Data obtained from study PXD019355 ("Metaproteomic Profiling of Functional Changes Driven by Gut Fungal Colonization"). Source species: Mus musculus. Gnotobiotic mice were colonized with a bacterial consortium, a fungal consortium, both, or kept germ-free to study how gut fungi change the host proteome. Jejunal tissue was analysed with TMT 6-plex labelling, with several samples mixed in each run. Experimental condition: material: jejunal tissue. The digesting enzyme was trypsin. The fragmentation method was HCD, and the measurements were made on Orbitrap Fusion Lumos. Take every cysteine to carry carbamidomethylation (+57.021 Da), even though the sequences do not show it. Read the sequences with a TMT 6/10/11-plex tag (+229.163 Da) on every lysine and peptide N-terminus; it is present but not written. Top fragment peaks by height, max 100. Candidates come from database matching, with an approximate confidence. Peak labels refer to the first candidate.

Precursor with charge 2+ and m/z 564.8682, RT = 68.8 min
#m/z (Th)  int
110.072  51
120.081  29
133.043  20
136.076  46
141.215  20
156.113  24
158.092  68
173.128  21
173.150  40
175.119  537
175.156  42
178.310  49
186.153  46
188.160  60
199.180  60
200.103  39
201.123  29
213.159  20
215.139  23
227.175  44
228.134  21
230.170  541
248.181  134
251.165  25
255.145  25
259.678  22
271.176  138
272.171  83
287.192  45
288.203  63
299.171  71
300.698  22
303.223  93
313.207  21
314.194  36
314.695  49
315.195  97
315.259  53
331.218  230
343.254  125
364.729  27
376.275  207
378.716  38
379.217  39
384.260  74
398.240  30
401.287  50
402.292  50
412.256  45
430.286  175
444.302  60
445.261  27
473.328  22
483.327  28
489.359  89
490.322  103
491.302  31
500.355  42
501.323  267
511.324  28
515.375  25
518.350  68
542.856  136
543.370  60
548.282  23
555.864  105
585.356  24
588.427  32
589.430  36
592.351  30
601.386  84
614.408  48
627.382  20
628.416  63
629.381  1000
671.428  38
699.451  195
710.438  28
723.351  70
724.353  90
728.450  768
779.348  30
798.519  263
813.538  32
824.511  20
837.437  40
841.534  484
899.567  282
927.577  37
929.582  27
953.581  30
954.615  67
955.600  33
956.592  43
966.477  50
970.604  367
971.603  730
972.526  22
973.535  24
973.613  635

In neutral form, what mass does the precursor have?
1127.722 Da. Working: subtract the proton mass 1.00728 from the m/z, then multiply by 2.

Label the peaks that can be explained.
mz,ion
175.119,y1+ +R
288.203,y2+ +I
401.287,y3+ +L
500.355,y4+ +V
628.416,y5+ +Q
699.451,y6+ +A
798.519,y7+ +V
331.218,b1+ +T
430.286,b2+ +V
501.323,b3+ +A
629.381,b4+ +Q
728.450,b5+ +V
841.534,b6+ +L
954.615,b7+ +I
158.092,y1-NH3+
271.176,y2-NH3+
384.260,y3-NH3+
483.327,y4-NH3+
710.438,b5-H2O+
824.511,b6-NH3+
303.223,a1+
402.292,a2+
473.328,a3+
601.386,a4+
813.538,a6+
555.864,prec-H2O++
199.180,LI-CO internal
200.103,AQ internal
213.159,VL internal
227.175,LI internal
228.134,QV internal
299.171,VAQ internal
398.240,VAQV internal
412.256,AQVL internal
230.170,intact tag

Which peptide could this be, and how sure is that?
TVAQVLIR
Confidence: confident, 99%

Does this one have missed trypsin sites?
There are none.

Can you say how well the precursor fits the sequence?
By calculation the m/z is 564.8687, which means an error of -1.0 ppm.

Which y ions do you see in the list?
y1, y2, y3, y4, y5, y6 and y7.

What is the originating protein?
Aldo-keto reductase family 1 member B7 (Akr1b7, P21300), residues 244 to 251.